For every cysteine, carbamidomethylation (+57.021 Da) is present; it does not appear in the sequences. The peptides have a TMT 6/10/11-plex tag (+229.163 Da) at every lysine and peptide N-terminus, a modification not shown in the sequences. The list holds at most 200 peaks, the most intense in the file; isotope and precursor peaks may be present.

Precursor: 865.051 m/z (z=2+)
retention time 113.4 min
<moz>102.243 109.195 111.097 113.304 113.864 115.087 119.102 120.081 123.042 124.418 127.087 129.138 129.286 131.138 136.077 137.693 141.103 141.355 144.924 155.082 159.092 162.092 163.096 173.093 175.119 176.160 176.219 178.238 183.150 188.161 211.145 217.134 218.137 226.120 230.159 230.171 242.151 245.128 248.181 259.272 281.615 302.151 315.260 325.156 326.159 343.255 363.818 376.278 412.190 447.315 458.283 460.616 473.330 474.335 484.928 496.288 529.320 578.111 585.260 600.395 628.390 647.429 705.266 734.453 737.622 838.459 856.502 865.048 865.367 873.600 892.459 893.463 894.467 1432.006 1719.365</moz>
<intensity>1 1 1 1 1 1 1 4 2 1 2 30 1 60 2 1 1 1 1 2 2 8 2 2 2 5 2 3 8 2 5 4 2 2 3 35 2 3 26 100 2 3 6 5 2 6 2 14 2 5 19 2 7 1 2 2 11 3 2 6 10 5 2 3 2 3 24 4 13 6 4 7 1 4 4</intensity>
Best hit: LDAVLDILSIAK
Match probability: 50%
Alternatives: LDAVLDIISIAK, probability 50%
These differ only by I and L, which have the same mass.
Precursor neutral mass: 1728.087 Da
Marked peaks for the first candidate:
mz,ion
131.138,reporter ion
230.171,cleaved tag
129.138,reporter ion
856.502,b6
458.283,b2
376.278,y1
529.320,b3
628.390,b4
600.395,a4
315.260,a1
873.600,y6
343.255,b1
647.429,y4
447.315,y2
865.048,p 2+

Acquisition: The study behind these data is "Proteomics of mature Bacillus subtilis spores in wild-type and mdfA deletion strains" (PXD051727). Organism of origin: Bacillus subtilis PY79. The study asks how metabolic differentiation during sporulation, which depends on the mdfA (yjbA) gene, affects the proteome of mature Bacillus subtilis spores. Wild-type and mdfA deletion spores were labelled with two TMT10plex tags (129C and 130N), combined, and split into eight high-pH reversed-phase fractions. Conditions of this sample: strain: PY79; material: mature spores; extract: high pH reversed-phase peptide fraction; fraction: 8. The digestion used trypsin. Note that the instrument was Orbitrap Fusion.